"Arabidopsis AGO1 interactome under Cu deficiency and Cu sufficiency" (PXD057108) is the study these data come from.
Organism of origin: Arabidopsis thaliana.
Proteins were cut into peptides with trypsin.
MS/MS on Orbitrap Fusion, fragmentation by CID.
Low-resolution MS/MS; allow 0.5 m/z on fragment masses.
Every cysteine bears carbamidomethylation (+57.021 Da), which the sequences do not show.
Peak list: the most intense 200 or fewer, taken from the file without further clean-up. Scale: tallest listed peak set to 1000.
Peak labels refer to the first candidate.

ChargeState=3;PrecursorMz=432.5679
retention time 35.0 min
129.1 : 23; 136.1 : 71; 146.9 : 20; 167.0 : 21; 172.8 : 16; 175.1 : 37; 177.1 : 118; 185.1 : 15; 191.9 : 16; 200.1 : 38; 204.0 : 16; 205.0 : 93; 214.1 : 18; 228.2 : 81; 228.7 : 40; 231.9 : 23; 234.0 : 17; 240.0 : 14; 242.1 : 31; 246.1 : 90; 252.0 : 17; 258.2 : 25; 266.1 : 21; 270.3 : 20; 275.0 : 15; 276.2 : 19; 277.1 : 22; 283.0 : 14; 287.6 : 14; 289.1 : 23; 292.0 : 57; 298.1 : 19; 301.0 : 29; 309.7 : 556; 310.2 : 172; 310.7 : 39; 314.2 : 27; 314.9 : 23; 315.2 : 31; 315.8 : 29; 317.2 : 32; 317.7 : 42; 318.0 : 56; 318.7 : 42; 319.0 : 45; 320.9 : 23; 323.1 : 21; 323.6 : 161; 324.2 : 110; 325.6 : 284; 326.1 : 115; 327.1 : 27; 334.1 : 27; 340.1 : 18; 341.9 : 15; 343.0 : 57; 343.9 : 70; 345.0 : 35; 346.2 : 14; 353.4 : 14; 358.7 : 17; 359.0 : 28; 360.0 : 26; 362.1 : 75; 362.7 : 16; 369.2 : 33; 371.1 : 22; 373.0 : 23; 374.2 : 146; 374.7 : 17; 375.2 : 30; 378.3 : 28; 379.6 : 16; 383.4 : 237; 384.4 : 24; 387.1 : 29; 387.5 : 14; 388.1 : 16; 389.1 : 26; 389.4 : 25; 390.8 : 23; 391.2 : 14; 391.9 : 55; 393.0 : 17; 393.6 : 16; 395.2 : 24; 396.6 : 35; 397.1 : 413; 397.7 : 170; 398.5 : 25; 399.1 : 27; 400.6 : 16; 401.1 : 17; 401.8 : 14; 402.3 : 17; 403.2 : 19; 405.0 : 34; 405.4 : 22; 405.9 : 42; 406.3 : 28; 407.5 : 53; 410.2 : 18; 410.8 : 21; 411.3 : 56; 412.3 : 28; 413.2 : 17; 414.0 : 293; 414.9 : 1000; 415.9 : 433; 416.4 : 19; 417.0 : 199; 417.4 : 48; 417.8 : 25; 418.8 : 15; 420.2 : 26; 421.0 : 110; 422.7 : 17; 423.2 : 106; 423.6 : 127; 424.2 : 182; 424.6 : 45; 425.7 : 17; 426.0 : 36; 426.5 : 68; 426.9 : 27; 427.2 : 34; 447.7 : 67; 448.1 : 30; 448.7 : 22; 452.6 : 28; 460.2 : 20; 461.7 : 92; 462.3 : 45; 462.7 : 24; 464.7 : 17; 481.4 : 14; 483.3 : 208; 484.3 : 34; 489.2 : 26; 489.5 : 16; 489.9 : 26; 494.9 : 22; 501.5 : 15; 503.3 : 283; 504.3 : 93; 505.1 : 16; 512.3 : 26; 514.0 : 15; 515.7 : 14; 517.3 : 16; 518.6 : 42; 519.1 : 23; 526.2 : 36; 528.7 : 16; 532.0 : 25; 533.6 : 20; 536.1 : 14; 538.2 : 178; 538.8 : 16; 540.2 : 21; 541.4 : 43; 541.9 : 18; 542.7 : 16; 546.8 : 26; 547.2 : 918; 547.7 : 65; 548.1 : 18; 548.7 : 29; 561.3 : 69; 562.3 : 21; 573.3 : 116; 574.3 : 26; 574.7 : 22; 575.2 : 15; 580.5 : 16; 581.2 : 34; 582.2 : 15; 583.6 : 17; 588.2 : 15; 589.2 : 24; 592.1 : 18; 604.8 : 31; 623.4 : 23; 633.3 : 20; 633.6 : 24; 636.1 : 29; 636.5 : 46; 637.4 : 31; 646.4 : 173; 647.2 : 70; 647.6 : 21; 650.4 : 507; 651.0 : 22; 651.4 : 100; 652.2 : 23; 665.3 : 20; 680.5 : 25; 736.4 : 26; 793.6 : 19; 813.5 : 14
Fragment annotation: 175.1 -> y1, 246.1 -> y2, 374.2 -> y3, 503.3 -> y4, 650.4 -> y5, 325.6 -> y5++, 270.3 -> b2, 483.3 -> b4, 646.4 -> b5, 323.6 -> b5++, 397.1 -> b6++, 461.7 -> b7++, 228.2 -> y2-H2O, 136.1 -> Imm-Y, 484.3 -> b4 13C, 504.3 -> y4 13C
Likeliest peptide: LRNVYFEQAR (prob. 0.99)
Modified residues: none | Precursor mass error: +2.8 ppm | Explained intensity: 22% | Bonds covered: 7 of 9 | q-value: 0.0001 | Neutral mass: 1294.682 Da | Order not fixed by the main ion series: L1-R2, N3-V4